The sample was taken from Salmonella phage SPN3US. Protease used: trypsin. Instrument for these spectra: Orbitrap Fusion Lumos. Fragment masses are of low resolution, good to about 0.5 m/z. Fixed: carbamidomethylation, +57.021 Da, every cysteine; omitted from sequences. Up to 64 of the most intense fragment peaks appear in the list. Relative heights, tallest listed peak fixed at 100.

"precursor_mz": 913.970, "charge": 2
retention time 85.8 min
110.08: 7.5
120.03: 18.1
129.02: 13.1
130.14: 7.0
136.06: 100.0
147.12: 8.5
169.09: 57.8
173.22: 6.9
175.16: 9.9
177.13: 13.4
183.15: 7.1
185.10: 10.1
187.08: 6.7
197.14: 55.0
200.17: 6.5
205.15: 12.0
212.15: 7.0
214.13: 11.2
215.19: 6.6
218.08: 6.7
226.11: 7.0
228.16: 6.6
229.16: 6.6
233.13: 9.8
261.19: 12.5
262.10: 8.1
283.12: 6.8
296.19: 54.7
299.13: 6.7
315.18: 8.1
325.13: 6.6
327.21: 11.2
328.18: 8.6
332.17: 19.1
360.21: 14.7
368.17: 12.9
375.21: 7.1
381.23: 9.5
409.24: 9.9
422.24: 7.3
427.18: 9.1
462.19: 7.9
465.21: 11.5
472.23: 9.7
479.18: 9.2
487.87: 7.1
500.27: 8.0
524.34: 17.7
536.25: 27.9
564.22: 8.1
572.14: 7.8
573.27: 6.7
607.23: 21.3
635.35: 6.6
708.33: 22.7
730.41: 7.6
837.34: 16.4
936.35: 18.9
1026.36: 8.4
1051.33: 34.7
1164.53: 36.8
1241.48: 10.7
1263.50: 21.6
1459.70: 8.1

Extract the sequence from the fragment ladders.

With m/z 913.970 and charge 2+, the precursor has a neutral mass of 1825.925 Da.

y ions, from the C-terminus, starting at water plus a proton (19.018):
y1 147.12: +128.10 = K/Q
y2 218.08: +70.96 = A
y3 332.17: +114.09 = N
y4 479.18: +147.01 = F
y5 536.25: +57.07 = G
y6 607.23: +70.98 = A
y7 708.33: +101.10 = T
y8 837.34: +129.01 = E
y9 936.35: +99.01 = V
y10 1051.33: +114.98 = D
y11 1164.53: +113.20 = L/I
y12 1263.50: +98.97 = V
y14 1459.70: +196.20 = a gap that may be P + V (this step gives no order)
From the last y ion to the intact peptide (MH+): 367.23 = an open gap

Start at 1.007 (a proton) and follow the b series from the N-terminus:
b2 205.15: +204.14 = a gap that may be F + G, or G + M(+15.99) (this step gives no order)
b3 368.17: +163.02 = Y
b4 465.21: +97.04 = P
b5 564.22: +99.01 = V

Sequence with mass gaps: {204.14}YPVVLDVETAGFNA(K/Q). Mass does not tell L from I, so L stands for either.

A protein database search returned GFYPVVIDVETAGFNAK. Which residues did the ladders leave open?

Gap 204.14 -> GF (204.090)
Peptide mass: 1825.925 Da (calculated).

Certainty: 99%
Annotated peaks: 147.12 [y1]; 218.08 [y2]; 332.17 [y3]; 479.18 [y4]; 536.25 [y5]; 607.23 [y6]; 708.33 [y7]; 837.34 [y8]; 936.35 [y9]; 1051.33 [y10]; 1164.53 [y11]; 1263.50 [y12]; 1459.70 [y14]; 730.41 [y14++]; 205.15 [b2]; 368.17 [b3]; 465.21 [b4]; 564.22 [b5]; 129.02 [y1-H2O]; 200.17 [y2-H2O]; 315.18 [y3-NH3]; 462.19 [y4-NH3]; 187.08 [b2-H2O]; 177.13 [a2]; 635.35 [a6]; 120.03 [imm. F]; 136.06 [imm. Y]